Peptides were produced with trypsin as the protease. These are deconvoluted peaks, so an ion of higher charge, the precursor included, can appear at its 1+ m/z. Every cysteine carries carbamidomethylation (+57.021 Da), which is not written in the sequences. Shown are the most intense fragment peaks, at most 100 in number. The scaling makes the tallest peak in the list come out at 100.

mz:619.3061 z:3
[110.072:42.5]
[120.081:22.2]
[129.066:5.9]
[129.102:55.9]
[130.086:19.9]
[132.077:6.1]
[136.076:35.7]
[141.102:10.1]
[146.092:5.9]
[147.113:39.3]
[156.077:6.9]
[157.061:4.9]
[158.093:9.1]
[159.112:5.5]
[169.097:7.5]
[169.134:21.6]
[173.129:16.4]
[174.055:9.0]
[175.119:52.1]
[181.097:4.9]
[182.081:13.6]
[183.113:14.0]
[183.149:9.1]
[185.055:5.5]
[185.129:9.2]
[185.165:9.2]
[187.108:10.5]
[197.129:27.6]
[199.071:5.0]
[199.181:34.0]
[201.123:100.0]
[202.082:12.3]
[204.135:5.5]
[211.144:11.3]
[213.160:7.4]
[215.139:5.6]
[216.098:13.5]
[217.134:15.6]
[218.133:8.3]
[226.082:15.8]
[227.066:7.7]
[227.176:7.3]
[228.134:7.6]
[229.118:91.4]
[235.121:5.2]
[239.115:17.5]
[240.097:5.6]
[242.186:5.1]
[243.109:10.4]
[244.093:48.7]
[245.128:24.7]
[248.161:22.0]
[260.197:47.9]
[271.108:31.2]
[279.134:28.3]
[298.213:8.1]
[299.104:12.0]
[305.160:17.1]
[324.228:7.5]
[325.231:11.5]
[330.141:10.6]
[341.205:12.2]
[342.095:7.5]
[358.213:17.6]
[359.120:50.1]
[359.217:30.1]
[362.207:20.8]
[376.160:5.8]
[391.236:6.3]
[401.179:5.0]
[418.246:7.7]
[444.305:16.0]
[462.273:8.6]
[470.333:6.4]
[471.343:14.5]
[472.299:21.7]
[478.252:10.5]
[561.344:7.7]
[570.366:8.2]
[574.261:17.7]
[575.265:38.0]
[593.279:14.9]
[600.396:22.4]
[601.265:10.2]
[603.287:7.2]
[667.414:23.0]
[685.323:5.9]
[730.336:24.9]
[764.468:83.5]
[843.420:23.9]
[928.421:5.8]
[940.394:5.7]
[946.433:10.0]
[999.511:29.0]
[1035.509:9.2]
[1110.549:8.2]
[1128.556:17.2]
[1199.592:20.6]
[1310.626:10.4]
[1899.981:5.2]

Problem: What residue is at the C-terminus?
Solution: K, that is, lysine.

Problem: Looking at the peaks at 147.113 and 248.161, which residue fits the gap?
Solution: The step is 101.048; threonine (T) has residue mass 101.048 and matches it.

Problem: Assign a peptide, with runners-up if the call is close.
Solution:
  VEVSNQAEGVLHDTETK - 0.99

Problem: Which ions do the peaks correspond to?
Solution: 147.11 is y1 | 248.16 is y2 | 478.25 is y4 | 593.28 is y5 | 730.34 is y6 | 843.42 is y7 | 999.51 is y9 | 1128.56 is y10 | 1199.59 is y11 | 229.12 is b2 | 129.10 is y1-H2O | 130.09 is y1-NH3 | 575.27 is y5-H2O | 1110.55 is y10-H2O | 1310.63 is y12-NH3 | 201.12 is a2 | 330.14 is internal SNQ | 401.18 is internal SNQA | 110.07 is immonium H

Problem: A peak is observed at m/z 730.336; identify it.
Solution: The identity of the m/z 730.336 peak is y6: the last 6 residues (HDTETK), charge 1+.

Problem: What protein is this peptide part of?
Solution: Heat shock 70 kDa protein cognate 5 (LOC118278928, A0A5Q0TYX6, Spodoptera frugiperda), residues 586 to 602; the same sequence is also encoded elsewhere (other genes: 3).